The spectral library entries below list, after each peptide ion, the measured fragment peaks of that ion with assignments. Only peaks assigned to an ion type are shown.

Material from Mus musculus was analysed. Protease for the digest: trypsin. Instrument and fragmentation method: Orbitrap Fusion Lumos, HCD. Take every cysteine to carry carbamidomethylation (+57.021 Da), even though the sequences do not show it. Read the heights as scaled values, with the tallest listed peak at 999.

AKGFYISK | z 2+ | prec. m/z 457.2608
120.081 62 F immonium
129.102 999 y1-H2O
130.086 125 y1-NH3
136.075 656 Y immonium
147.112 142 y1
183.112 91 b2-NH3
200.139 74 b2
216.133 51 y2-H2O
234.144 200 y2
347.228 85 y3
368.160 276 internal GFY
413.229 53 y7-NH3^2
421.741 103 y7^2
481.243 44 internal GFYI
510.292 65 y4
657.361 37 y5
714.381 486 y6
Confidence: confident